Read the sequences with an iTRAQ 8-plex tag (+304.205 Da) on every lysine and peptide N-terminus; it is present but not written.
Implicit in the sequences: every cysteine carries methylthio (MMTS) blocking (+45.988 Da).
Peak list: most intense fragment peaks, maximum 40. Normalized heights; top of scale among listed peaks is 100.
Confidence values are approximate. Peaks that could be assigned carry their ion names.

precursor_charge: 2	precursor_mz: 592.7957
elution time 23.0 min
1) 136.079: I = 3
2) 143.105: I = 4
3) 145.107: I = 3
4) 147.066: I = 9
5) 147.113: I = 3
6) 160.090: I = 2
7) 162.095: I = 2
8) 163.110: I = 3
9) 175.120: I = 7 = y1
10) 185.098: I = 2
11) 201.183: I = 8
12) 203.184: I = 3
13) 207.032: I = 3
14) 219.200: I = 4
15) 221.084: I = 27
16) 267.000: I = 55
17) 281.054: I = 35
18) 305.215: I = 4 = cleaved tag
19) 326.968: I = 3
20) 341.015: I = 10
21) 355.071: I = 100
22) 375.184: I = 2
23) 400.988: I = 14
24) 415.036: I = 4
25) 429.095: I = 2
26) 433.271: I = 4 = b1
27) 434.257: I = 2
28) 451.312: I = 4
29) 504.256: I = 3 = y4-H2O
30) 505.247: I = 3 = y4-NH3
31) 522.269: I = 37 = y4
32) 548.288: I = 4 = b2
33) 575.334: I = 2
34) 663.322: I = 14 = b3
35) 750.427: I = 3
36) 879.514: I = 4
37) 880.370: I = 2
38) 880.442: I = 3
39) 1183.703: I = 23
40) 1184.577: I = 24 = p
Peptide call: QDDPSYR (90%)
Mods: only the fixed ones
Calculated mass: 1183.5776 Da
Error: -0.7 ppm
Explained intensity: 22%
Backbone bonds with an ion: 4 of 6
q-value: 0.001
Protein match: Catenin beta-1 (CTNNB1, P35222)
Location: 711-717
Species: Homo sapiens
Stretches of unproven order: P4-Y6

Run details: Derived from Homo sapiens. Sample conditions: strain: Calu-3; material: cells. Digestion protease: trypsin. MS/MS acquired on TripleTOF 5600.